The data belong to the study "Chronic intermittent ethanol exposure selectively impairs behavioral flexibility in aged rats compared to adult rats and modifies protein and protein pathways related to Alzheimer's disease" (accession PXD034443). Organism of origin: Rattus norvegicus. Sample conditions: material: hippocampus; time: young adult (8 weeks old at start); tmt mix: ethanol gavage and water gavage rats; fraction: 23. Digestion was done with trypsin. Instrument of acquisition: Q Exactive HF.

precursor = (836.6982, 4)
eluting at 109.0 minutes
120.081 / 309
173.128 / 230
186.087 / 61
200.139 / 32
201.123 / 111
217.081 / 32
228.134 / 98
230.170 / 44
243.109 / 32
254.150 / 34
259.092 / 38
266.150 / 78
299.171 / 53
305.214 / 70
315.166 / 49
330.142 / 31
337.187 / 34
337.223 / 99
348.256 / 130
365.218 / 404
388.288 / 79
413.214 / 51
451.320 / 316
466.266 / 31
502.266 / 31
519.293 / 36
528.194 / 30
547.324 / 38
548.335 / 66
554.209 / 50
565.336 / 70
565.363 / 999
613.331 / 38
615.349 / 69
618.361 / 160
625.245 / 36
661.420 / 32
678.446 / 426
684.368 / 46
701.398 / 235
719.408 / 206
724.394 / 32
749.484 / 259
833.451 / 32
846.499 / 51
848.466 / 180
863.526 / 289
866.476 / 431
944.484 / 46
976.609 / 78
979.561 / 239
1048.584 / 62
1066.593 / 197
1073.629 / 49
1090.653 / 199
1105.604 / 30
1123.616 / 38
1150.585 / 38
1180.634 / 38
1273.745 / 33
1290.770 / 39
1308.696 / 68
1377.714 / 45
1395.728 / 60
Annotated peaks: y1 +K(tmtpro) (451.32), y2 +N (565.36), y3 +I (678.45), y4 +A (749.48), y5 +N (863.53), y6 +L (976.61), y7 +N (1090.65), y9 +SI (1290.77), b2 +TV (201.12), b5 +PPA (466.27), b6 +V (565.34), b8 +PG (719.41), b11 +VTF (1066.59), y2-NH3 (548.34), y3-NH3 (661.42), y5-NH3 (846.50), y7-NH3 (1073.63), y9-NH3 (1273.75), b6-H2O (547.32), b8-H2O (701.40), b11-H2O (1048.58), a2 (173.13), int GQ (186.09), int IN-CO (200.14), int SE (217.08), int IN (228.13), int GGQ (243.11), int VPG (254.15), int EE (259.09), int PPA (266.15), int LNA (299.17), int SIN (315.17), int SGGQ (330.14), int VPPA (365.22), int NLNA (413.21), int PGVTF (502.27), int PPAVPG (519.29), int PGVTFL (615.35), imm F (120.08), intact tag (305.21)
ID: TVPPAVPGVTFLSGGQSEEEASINLNAINK(tmtpro)
Confidence: 90%
Alternative assignments: none in contention
Mods: a TMTpro tag on K30 | Chemical formula: C141[13C]7H240N36[15N]2O49 | Calculated mass: 3342.7632 Da | Intensity explained: 73% | Backbone bonds with an ion: 13 of 29 | Observed mass: 3342.764 Da | Residues whose order the peaks leave open: T1-V2, P3-A5, P7-G8, V9-F11, L12-A21, S22-I23